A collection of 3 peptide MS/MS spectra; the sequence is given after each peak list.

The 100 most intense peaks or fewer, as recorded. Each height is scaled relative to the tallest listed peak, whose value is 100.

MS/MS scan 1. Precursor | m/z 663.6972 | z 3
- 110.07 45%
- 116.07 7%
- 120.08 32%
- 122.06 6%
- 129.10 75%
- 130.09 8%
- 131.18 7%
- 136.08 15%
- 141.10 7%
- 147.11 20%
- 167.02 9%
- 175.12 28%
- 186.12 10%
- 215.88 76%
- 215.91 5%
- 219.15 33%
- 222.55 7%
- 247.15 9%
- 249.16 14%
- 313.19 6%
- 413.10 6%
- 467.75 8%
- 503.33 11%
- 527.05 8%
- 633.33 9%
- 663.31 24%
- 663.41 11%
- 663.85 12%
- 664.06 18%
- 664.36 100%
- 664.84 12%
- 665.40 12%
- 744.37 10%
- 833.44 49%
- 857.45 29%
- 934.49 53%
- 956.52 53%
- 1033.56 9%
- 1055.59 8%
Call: FVPRDELVVTGSADKTVR
Match confidence: 90%
Calculated mass: 1988.0691 Da
Mass error: +0.3 ppm
Bonds covered: 8 of 17
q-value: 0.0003
Source protein: Pre-mRNA-processing factor 19 (LOC100829617, I1I4J3)
Labelled peaks:
956.52  b_8
934.49  y_9
833.44  y_8
219.15  a_2
120.08  imm(F)
857.45  b_7
175.12  y_1
503.33  y_4
744.37  b_6
247.15  b_2
1033.56  y_10
1055.59  b_9
467.75  y_9++

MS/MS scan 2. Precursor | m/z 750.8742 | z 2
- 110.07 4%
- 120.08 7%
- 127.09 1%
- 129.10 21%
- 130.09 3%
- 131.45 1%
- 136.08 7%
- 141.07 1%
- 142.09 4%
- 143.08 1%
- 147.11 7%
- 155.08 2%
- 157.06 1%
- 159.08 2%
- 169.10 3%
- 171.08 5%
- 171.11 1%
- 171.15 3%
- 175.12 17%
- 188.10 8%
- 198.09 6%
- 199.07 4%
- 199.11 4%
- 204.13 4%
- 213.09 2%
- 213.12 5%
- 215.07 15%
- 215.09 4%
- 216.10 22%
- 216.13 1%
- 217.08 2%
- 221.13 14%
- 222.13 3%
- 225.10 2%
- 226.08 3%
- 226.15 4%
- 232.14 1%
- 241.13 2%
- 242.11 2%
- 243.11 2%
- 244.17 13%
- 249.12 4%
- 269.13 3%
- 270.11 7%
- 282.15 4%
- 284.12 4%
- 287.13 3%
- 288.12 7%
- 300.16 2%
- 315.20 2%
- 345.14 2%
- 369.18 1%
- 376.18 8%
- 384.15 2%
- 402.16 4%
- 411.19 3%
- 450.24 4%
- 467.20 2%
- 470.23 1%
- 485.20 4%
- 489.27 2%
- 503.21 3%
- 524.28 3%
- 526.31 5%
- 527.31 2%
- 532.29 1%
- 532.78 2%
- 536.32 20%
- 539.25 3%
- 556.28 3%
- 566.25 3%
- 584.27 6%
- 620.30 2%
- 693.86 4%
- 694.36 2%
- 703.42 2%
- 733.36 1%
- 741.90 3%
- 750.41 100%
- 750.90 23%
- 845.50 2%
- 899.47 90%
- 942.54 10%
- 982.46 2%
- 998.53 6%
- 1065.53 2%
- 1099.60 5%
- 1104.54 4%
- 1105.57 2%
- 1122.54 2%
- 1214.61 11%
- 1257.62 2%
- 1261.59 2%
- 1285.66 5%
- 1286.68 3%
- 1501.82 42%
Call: NTADTVPFEHITR
Match confidence: 99%
Calculated mass: 1499.7369 Da
Mass error: -2.0 ppm
Bonds covered: 8 of 12
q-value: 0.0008
Source protein: Eukaryotic translation initiation factor 3 subunit K (LOC100831772, I1H8Z1)
Labelled peaks:
899.47  y_7
216.10  b_2
175.12  y_1
1214.61  y_10
188.10  a_2
288.12  internal TAD
120.08  imm(F)
270.11  b_3-NH3
198.09  b_2-H2O
584.27  b_6-H2O
998.53  y_8
1285.66  y_11
526.31  y_4
1099.60  y_9
693.86  y_12++
485.20  b_5-H2O
110.07  imm(H)
402.16  b_4
450.24  y_7++
199.07  b_2-NH3
269.13  b_3-H2O
503.21  b_5
287.13  b_3
384.15  b_4-H2O
694.36  y_12++ isotope
217.08  internal DT

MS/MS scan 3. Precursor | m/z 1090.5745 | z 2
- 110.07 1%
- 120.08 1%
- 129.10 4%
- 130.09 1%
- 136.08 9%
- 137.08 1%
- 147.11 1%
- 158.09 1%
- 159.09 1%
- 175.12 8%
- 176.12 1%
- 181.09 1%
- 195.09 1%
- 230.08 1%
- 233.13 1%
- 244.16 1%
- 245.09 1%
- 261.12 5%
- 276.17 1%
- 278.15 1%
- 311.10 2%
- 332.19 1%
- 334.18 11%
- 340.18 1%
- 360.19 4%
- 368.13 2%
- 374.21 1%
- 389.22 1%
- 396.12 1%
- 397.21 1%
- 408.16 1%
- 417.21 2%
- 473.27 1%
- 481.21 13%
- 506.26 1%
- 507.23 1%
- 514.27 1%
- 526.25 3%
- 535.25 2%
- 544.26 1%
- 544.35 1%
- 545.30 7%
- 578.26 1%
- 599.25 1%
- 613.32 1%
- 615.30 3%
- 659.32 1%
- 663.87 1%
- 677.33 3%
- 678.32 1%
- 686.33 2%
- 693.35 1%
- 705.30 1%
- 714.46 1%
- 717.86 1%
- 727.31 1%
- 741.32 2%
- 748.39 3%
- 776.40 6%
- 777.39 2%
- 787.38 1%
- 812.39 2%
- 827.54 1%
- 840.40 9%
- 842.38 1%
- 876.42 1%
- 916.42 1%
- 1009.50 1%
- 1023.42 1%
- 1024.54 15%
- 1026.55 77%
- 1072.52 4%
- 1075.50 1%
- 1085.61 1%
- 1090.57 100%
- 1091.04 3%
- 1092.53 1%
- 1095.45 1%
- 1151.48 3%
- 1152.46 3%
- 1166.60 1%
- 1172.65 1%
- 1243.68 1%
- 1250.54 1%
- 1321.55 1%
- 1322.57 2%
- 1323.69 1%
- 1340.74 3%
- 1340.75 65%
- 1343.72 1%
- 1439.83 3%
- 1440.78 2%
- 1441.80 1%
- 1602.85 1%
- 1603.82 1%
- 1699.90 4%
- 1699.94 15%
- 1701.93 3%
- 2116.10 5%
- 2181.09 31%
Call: LGYM(ox)PYVPASEEIGIAGLKR
Match confidence: 99%
Calculated mass: 2179.1347 Da
Mass error: -0.1 ppm
Bonds covered: 12 of 19
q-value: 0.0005
Source protein: Elongation factor 1-gamma 2 (LOC100832936, I1GXU5)
Labelled peaks:
1090.57  parent++
1340.75  y_13
1699.94  y_16
481.21  b_4
334.18  b_3
136.08  imm(Y)
840.40  b_7
175.12  y_1
776.40  b_7-CH4SO
360.19  internal PYV
1439.83  y_14
368.13  internal GYM(ox)
741.32  b_6
714.46  y_7
1172.65  y_11
408.16  internal YM(ox)P
544.35  y_5
507.23  internal M(ox)PYV
1085.61  y_10
176.12  y_1 isotope
1243.68  y_12
827.54  y_8
514.27  b_5-CH4SO
578.26  b_5
137.08  imm(Y) isotope
158.09  y_1-NH3

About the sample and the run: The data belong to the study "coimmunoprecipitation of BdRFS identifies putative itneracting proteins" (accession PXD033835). The sample is from Brachypodium distachyon. The study looks for proteins that interact with the Brachypodium distachyon Regulator of Stress and Flowering protein (BdRFS) in healthy leaf tissue. An N-terminally His-SUMO-tagged BdRFS, truncated by its first 45 residues to make it soluble, was used as bait for co-immunoprecipitation, and the eluted proteins were identified by LC-MS/MS. The peptides result from digestion with trypsin. The mass spectrometer used for acquisition was Q Exactive HF. These are deconvoluted peaks, so an ion of higher charge, the precursor included, can appear at its 1+ m/z.